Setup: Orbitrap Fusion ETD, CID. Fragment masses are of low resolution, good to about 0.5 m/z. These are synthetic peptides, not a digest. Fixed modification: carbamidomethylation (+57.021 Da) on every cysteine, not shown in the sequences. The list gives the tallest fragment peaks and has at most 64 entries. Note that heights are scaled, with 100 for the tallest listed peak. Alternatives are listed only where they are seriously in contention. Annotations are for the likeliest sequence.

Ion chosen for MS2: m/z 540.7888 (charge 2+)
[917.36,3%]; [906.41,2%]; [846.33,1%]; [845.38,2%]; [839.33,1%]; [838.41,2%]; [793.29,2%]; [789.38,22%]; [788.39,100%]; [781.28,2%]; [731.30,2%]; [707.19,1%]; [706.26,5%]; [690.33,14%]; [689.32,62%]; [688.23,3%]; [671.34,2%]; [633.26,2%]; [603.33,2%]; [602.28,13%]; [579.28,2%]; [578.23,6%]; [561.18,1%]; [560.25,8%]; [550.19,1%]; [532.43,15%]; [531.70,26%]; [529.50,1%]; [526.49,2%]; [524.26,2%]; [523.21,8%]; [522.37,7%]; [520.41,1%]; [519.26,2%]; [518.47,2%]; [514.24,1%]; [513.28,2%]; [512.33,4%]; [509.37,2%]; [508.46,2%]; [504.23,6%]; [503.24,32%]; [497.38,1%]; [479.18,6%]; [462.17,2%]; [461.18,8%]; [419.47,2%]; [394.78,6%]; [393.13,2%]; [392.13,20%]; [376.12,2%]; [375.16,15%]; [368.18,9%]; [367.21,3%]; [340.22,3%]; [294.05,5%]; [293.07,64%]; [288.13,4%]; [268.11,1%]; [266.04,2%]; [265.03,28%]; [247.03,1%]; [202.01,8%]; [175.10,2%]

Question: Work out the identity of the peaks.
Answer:
- 175.10: y1
- 288.13: y2
- 375.16: y3
- 503.24: y4
- 602.28: y5
- 689.32: y6
- 788.39: y7
- 394.78: y7^2
- 917.36: y8
- 293.07: b2
- 392.13: b3
- 479.18: b4
- 578.23: b5
- 706.26: b6
- 906.41: b8
- 671.34: y6-H2O
- 461.18: b4-H2O
- 560.25: b5-H2O
- 688.23: b6-H2O
- 265.03: a2
- 531.70: precursor-H2O^2
- 376.12: y3 M+1
- 393.13: b3 M+1
- 462.17: b4-H2O M+1
- 504.23: y4 M+1
- 561.18: b5-H2O M+1
- 579.28: b5 M+1
- 603.33: y5 M+1
- 690.33: y6 M+1
- 707.19: b6 M+1
- 789.38: y7 M+1

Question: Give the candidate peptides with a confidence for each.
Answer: {"YEVSVQSLR": 0.99}

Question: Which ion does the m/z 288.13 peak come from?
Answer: The signal at m/z 288.13 corresponds to y2, namely the last 2 residues (LR), charge 1+.